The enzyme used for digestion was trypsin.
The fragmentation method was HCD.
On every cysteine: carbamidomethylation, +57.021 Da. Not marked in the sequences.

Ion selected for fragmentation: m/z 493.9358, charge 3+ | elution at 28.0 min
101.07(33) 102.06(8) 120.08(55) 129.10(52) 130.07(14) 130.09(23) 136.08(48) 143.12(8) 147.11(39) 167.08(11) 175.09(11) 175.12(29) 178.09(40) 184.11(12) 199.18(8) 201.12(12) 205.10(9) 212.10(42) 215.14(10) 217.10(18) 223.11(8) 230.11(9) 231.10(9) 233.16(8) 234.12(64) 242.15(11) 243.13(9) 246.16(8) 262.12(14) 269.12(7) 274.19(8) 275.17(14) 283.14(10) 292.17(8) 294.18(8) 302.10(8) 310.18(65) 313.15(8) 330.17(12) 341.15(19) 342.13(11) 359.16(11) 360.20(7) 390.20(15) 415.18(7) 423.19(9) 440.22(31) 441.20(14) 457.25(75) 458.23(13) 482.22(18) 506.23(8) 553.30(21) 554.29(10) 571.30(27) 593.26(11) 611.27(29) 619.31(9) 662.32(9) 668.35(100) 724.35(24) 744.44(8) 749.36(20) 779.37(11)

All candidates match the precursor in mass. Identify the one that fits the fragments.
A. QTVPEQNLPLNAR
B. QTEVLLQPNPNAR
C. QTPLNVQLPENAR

QTEVLLQPNPNAR (B). A count of matched b and y ions gives 4 for A, 8 for B and 5 for C.

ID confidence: 99%
Peak annotations: 175.12 = y1, 246.16 = y2, 360.20 = y3, 457.25 = y4, 668.35 = y6, 230.11 = b2, 359.16 = b3, 458.23 = b4, 212.10 = b2-H2O, 341.15 = b3-H2O, 342.13 = b3-NH3, 441.20 = b4-NH3, 553.30 = b5-H2O, 554.29 = b5-NH3, 101.07 = a1, 283.14 = internal PNA, 330.17 = internal TEV, 102.06 = immonium E